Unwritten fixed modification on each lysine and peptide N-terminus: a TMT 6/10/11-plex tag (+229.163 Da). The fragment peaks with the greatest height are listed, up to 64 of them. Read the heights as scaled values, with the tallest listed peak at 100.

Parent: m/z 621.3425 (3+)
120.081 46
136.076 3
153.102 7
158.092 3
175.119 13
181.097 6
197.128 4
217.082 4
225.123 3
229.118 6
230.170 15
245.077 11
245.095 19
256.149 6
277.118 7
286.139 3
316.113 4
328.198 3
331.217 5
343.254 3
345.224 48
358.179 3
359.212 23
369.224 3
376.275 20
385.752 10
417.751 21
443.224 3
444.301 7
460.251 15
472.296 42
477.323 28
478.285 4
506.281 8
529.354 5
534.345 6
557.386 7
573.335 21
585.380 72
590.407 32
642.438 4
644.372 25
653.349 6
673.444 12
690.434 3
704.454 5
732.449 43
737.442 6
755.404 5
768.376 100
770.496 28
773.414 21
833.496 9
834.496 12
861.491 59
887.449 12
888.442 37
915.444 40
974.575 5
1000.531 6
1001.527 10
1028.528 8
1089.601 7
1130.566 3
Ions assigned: 175.119: y1 +R, 345.224: y3 +GI, 460.251: y4 +D, 573.335: y5 +L, 644.372: y6 +A, 773.414: y7 +E, 888.442: y8 +D, 1001.527: y9 +I, 1130.566: y10 +E, 359.212: b1 +E, 472.296: b2 +I, 585.380: b3 +I, 732.449: b4 +F, 861.491: b5 +E, 974.575: b6 +I, 1089.601: b7 +D, 158.092: y1-NH3, 328.198: y3-NH3, 443.224: y4-NH3, 755.404: y7-H2O, 331.217: a1, 444.301: a2, 557.386: a3, 704.454: a4, 833.496: a5, 217.082: internal DE-CO, 229.118: internal ID, 245.077: internal DE, 277.118: internal FE, 286.139: internal LDG, 316.113: internal DEA, 120.081: immonium F, 230.170: whole tag
Candidates, best first: {"EIIFEIDEALDGIR": 0.99}
PTMs: only the fixed ones | Molecular formula: C81[13C]4H137N18[15N]O27 | Theoretical neutral mass: 1861.0036 Da | Precursor mass error: +1.1 ppm | Backbone bonds with an ion: 12 of 13 | Precursor neutral mass: 1861.006 Da | Stretches of unproven order: G12-I13
Likely also present: EFFDFIPM(ox)LTK/3 at m/z 621.35, with 376.275: y1, 477.323: y2, 506.281: b2, 590.407: y3, 653.349: b3, 737.442: y4, 768.376: b4, 834.496: y5, 915.444: b5, 1028.528: b6

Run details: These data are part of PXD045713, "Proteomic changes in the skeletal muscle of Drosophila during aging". Sample origin: Drosophila melanogaster. Recorded for this sample: run type: fraction series; strain: w1118; material: thorax (skeletal muscle), male; mixed conditions: age 1 week and 8 weeks; fraction: 12. Enzyme: trypsin. Measured on Orbitrap Fusion (HCD).